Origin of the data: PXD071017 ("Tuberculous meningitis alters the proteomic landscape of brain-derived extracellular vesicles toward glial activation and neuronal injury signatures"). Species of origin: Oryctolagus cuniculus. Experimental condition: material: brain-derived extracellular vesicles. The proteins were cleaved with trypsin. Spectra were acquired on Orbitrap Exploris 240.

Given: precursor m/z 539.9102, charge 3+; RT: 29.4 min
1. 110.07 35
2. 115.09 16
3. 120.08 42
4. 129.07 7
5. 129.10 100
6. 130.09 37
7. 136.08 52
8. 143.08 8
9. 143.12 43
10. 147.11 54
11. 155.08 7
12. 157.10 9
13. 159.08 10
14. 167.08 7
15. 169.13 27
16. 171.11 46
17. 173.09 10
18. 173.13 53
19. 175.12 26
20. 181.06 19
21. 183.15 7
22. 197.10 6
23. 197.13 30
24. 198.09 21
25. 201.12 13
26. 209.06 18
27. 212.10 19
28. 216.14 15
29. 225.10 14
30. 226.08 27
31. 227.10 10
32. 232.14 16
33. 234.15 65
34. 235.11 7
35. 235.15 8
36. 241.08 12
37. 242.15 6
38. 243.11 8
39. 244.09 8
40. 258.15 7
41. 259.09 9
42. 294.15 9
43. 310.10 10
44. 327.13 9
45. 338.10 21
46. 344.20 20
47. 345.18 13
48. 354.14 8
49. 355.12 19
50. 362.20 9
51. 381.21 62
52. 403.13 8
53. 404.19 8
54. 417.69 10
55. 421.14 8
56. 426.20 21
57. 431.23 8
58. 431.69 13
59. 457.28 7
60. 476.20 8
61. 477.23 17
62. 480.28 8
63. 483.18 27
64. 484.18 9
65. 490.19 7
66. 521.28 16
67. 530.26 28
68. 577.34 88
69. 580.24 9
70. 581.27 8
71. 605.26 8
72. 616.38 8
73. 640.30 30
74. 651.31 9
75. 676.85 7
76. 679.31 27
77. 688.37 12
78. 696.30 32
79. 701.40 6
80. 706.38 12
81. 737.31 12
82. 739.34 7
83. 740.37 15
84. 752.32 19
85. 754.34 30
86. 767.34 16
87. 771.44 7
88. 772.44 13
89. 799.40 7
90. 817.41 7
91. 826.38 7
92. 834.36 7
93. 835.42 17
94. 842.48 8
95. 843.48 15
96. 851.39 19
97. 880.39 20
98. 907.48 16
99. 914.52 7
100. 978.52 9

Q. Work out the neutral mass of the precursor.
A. Neutral mass: 1616.709 Da; formula: (m/z − 1.00728) × 3.

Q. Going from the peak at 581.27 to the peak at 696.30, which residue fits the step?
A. A gap of 115.03 fits aspartate (D), residue mass 115.03.

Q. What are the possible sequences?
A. KYTMGDAPNYDQSK
Reliability: 0.99

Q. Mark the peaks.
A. y1 at 147.11 | y2 at 234.15 | y3 at 362.20 | y4 at 477.23 | y5 at 640.30 | y6 at 754.34 | y7 at 851.39 | y7^2+ at 426.20 | b5 at 581.27 | b6 at 696.30 | b7 at 767.34 | y1-18 at 129.10 | y1-17 at 130.09 | y2-18 at 216.14 | y3-18 at 344.20 | y3-17 at 345.18 | y3-17^2+ at 173.09 | y6-17 at 737.31 | y7-17 at 834.36 | y7-17^2+ at 417.69 | a7 at 739.34 | GDA internal at 244.09 | imm. Y at 136.08
Looks chimeric with: QNEEPVFSK, charge 2, m/z 539.27; its peaks: b2 at 243.11 | y3 at 381.21 | y4 at 480.28 | y5 at 577.34 | y7 at 835.42